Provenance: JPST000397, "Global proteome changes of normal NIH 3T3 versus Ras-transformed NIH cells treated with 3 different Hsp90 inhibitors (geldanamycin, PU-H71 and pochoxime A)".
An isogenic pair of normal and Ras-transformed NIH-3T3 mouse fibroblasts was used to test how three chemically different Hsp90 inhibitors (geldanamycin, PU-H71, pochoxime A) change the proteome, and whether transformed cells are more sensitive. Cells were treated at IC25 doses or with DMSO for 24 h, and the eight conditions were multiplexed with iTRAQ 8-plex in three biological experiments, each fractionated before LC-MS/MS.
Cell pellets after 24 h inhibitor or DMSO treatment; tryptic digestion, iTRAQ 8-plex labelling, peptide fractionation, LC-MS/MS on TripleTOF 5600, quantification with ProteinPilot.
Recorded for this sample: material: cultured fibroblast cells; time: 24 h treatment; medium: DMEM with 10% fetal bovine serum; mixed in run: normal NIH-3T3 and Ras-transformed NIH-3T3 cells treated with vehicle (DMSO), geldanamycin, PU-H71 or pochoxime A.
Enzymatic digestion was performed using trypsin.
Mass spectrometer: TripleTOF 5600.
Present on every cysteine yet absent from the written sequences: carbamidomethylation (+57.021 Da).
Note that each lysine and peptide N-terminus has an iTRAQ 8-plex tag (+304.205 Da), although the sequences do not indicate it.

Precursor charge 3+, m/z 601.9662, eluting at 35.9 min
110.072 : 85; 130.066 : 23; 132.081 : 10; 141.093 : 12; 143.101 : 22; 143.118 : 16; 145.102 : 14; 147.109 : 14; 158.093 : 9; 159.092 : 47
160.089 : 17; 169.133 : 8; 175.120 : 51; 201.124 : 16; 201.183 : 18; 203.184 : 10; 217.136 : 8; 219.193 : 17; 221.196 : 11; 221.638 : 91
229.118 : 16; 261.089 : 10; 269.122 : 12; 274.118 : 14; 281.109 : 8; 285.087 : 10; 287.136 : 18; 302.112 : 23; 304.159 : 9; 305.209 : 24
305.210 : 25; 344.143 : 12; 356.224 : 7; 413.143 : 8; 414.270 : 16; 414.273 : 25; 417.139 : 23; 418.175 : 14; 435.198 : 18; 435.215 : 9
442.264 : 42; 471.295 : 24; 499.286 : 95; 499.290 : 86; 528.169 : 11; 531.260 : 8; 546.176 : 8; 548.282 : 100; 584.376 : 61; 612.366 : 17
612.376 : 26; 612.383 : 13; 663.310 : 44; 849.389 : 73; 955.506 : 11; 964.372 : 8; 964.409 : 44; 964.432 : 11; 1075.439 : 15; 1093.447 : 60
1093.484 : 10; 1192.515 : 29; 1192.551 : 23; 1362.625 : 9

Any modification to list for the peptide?
No, none to report.

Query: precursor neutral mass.
Multiplying (m/z − 1.00728) by 3 gives a neutral mass of 1802.877 Da.

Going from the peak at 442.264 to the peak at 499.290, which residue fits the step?
They sit 57.026 apart, and that matches glycine (G) (residue mass 57.021).

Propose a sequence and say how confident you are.
HGIVEDWDLMER
Estimated confidence: 99%

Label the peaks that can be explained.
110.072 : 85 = H immonium; 130.066 : 23 = ?; 132.081 : 10 = ?; 141.093 : 12 = ?; 143.101 : 22 = ?; 143.118 : 16 = ?; 145.102 : 14 = ?; 147.109 : 14 = ?; 158.093 : 9 = y1-17; 159.092 : 47 = W immonium
160.089 : 17 = ?; 169.133 : 8 = ?; 175.120 : 51 = y1; 201.124 : 16 = ?; 201.183 : 18 = ?; 203.184 : 10 = ?; 217.136 : 8 = ?; 219.193 : 17 = ?; 221.196 : 11 = ?; 221.638 : 91 = b1^2
229.118 : 16 = internal VE; 261.089 : 10 = internal ME; 269.122 : 12 = ?; 274.118 : 14 = internal DW-28; 281.109 : 8 = ?; 285.087 : 10 = ?; 287.136 : 18 = y2-17; 302.112 : 23 = internal DW; 304.159 : 9 = y2; 305.209 : 24 = ?
305.210 : 25 = tag ion; 344.143 : 12 = internal VED; 356.224 : 7 = b4^2; 413.143 : 8 = ?; 414.270 : 16 = ?; 414.273 : 25 = a1; 417.139 : 23 = internal DWD; 418.175 : 14 = y3-17; 435.198 : 18 = y3; 435.215 : 9 = ?
442.264 : 42 = b1; 471.295 : 24 = a2; 499.286 : 95 = ?; 499.290 : 86 = b2; 528.169 : 11 = ?; 531.260 : 8 = y4-17; 546.176 : 8 = internal EDWD; 548.282 : 100 = y4; 584.376 : 61 = a3; 612.366 : 17 = ?
612.376 : 26 = b3; 612.383 : 13 = ?; 663.310 : 44 = y5; 849.389 : 73 = y6; 955.506 : 11 = b6; 964.372 : 8 = ?; 964.409 : 44 = y7; 964.432 : 11 = ?; 1075.439 : 15 = y8-18; 1093.447 : 60 = y8
1093.484 : 10 = ?; 1192.515 : 29 = y9; 1192.551 : 23 = ?; 1362.625 : 9 = y11

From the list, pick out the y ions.
y1, y2, y3, y4, y5, y6, y7, y8, y9 and y11.

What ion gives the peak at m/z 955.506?
At m/z 955.506 the ion is b6, which denotes the first 6 residues (HGIVED), charge 1+.

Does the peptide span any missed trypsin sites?
None were missed.